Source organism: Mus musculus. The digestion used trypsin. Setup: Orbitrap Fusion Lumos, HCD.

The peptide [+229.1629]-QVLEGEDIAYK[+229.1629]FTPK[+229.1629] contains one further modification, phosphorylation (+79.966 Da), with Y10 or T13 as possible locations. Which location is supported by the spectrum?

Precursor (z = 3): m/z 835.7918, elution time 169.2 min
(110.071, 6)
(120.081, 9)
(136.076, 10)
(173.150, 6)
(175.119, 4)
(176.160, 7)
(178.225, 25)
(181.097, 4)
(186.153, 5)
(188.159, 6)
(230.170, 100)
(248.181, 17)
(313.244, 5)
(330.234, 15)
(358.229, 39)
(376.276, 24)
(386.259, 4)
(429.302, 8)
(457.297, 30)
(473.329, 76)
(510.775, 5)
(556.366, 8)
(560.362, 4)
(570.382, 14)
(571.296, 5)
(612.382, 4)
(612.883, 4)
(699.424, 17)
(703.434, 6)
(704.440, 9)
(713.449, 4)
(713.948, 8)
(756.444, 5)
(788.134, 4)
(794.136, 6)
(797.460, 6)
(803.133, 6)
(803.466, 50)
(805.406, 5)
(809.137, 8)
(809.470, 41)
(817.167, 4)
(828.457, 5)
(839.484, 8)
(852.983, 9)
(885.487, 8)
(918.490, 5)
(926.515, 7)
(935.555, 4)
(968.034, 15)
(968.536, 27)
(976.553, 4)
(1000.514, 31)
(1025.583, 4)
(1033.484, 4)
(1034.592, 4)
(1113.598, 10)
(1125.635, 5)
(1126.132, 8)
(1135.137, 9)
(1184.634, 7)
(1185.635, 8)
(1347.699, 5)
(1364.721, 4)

T13 carries the modification: [+229.1629]-QVLEGEDIAYK[+229.1629]FT[+79.9663]PK[+229.1629]. The signal assigned to b11^2 at 852.983, b12^2 at 926.515 and b10 at 1347.699 is compatible with T13 and not with Y10.

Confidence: secure
Assigned peaks:
y1 376.276
y2 473.329
b1 358.229
b2 457.297
b3 570.382
b4 699.424
b5 756.444
b6 885.487
b7 1000.514
b8 1113.598
b9 1184.634
b10 1347.699
b11^2 852.983
b12^2 926.515
y3-H3PO4 556.366
y4-H3PO4 703.434
y6-H3PO4^2 612.382
y8-H3PO4^2 704.440
y14-H3PO4^2 1025.583
b13-H3PO4^2 968.034
a1 330.234
a2 429.302
p-H3PO4^3 803.133
imm(F) 120.081
imm(Y) 136.076
tag ion 230.170
y6-H3PO4^2 13C 612.883
b13-H3PO4^2 13C 968.536
b9 13C 1185.635